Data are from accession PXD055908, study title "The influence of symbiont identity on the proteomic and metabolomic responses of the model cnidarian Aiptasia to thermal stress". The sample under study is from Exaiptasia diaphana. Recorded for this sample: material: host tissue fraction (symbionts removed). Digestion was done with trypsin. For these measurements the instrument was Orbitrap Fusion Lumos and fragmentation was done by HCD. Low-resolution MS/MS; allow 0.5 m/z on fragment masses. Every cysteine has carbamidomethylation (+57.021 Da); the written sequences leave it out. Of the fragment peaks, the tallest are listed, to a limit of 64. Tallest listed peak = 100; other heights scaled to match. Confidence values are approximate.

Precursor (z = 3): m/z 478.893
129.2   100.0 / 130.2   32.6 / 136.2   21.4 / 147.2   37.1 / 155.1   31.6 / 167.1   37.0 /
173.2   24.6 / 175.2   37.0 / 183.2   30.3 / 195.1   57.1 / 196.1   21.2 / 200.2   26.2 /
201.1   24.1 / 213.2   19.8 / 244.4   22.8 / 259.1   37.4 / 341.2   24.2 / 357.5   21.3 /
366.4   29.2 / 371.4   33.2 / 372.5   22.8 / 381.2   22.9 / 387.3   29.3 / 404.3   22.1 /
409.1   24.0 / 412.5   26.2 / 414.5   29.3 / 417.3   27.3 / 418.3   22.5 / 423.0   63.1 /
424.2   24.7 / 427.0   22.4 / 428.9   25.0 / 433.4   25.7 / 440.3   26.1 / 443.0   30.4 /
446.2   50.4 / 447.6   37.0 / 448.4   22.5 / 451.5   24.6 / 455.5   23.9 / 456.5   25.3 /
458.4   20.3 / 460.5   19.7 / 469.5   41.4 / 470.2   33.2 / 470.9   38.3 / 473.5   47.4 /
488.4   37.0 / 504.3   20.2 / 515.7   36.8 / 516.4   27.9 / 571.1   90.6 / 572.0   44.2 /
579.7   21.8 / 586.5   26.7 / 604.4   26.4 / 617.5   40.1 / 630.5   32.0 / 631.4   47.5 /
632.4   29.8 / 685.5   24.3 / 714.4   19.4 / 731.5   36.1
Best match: EM[Oxidation]QADLNEANKR
Confidence in the match: very strong, 99%
Modified residues: oxidation on M2; Molecular formula: C56H95N19O23S; Theoretical neutral mass: 1433.6569 Da; Matched intensity: 16%; Bonds covered: 7 of 11; Source protein: Uncharacterized protein (A0A913WWE5); Protein positions: 613-624; Measured neutral mass: 1433.657 Da
Peaks accounted for: 423.0: y7^2+ | 617.5: y5 | 175.2: y1 | 488.4: y4 | 515.7: y9^2+ | 731.5: y6 | 387.3: b3-18 or y10^3+ | 366.4: y6^2+ | 417.3: y3